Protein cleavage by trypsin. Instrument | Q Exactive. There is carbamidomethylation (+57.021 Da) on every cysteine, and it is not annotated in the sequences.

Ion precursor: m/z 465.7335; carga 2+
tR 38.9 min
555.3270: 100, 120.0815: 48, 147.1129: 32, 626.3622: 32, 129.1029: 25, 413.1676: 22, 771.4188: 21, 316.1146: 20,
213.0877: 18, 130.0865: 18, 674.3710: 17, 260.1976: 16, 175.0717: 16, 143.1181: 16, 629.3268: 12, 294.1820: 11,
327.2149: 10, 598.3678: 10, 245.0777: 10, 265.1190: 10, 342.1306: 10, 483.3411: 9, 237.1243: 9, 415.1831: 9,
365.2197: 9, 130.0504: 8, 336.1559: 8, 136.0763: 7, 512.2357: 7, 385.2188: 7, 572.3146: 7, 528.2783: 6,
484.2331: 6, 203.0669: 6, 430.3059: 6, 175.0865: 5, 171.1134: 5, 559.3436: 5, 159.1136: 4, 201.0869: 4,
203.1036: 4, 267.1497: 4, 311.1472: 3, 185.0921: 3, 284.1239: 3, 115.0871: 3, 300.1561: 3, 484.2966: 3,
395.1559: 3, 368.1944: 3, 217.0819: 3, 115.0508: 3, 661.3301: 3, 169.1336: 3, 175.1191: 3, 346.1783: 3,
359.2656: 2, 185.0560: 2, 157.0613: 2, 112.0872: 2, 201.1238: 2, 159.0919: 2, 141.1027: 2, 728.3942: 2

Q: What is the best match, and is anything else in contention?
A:
#1 DSVTYAFK (confidence 0.99)

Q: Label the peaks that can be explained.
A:
Imm-F: 120.08
y1-H2O: 129.10
y1-NH3: 130.09
Imm-Y: 136.08
y1: 147.11
a2: 175.07
b2-H2O: 185.06
b2: 203.07
b3-H2O: 284.12
y2: 294.18
int(TYA): 336.16
y3: 365.22
y4: 528.28
y5: 629.33
y6: 728.39
Likely interfering peptide: AVRLDAPDEAVIK (3+), giving b2 171.11, y2 260.20, b3 327.21, y3 359.27, y4 430.31, b5 555.33, y5 559.34, b6 626.36, y6 674.37